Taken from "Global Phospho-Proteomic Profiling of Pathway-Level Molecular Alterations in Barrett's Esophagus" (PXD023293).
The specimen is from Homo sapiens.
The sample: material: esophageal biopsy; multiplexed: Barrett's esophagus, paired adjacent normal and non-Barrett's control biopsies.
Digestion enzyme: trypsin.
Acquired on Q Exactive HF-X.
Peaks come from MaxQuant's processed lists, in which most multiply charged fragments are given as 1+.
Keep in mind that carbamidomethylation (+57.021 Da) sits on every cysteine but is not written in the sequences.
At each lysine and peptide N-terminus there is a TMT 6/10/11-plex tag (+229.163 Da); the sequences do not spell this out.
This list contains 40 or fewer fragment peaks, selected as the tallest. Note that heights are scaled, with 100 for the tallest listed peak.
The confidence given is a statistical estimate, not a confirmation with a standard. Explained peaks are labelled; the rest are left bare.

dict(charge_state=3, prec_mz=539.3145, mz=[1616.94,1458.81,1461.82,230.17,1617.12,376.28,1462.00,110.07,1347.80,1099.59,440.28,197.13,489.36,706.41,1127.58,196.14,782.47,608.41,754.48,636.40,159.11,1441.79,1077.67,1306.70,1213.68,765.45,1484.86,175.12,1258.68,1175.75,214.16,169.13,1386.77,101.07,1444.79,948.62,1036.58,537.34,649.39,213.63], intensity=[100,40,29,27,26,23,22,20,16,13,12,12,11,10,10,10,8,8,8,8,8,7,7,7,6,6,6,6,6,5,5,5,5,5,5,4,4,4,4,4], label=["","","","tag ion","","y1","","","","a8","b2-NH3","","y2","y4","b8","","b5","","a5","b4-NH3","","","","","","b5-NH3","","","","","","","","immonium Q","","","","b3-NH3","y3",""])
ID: ARPVEQGCLK (99%)
Modified residues: only the fixed ones
Molecular formula: C64[13C]8H124N18[15N]2O19S
Theoretical neutral mass: 1614.9281 Da
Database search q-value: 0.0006
From protein: Microtubule-associated serine/threonine-protein kinase 4 (MAST4, O15021)
Location: 1502-1511
Taxon: Homo sapiens
Precursor neutral mass: 1614.922 Da
Order not fixed by the main ion series: A1-E5